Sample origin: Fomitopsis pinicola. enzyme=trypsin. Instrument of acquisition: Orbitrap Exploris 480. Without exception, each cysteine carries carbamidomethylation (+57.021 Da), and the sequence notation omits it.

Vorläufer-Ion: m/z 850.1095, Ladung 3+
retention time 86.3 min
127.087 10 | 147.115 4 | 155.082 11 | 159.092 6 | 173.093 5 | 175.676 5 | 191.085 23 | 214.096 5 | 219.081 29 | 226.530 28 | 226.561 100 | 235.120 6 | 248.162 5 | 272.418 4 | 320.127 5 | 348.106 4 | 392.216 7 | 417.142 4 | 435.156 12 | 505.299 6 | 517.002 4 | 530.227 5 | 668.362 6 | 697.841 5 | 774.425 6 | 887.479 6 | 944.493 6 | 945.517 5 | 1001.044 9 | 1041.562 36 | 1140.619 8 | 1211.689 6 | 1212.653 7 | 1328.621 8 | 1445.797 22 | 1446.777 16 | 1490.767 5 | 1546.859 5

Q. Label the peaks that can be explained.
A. 1041.562 [y9+], 219.081 [b2+], 191.085 [a2+], 1445.797 [y13+], 435.156 [b4+], 155.082 [b2-CH4SO+], 1001.044 [y18++], 1140.619 [y10+], 392.216 [y4+], 505.299 [y5+], 1211.689 [y11+], 944.493 [y8+], 235.120 [int. PH], 159.092 [y3-H2O++], 668.362 [y6+], 887.479 [y16++], 173.093 [int. AT], 530.227 [b5-H2O+], 248.162 [y2+], 320.127 [b3+], 417.142 [b4-H2O+], 147.115 [y1+]

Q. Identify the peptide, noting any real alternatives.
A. M[+15.9949]ATDILNNITPHAVPYLYIGSTK
Confidence: almost certain

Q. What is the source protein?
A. Thiamin diphosphate-binding protein (DAEQUDRAFT_722338, A0A165TBQ1, Daedalea quercina), residues 295 to 317; number of other genes with the same peptide: 1.

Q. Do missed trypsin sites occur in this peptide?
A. No, none.

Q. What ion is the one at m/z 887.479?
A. m/z 887.479 is labelled y16++, which refers to the last 16 residues (NITPHAVPYLYIGSTK), charge 2+.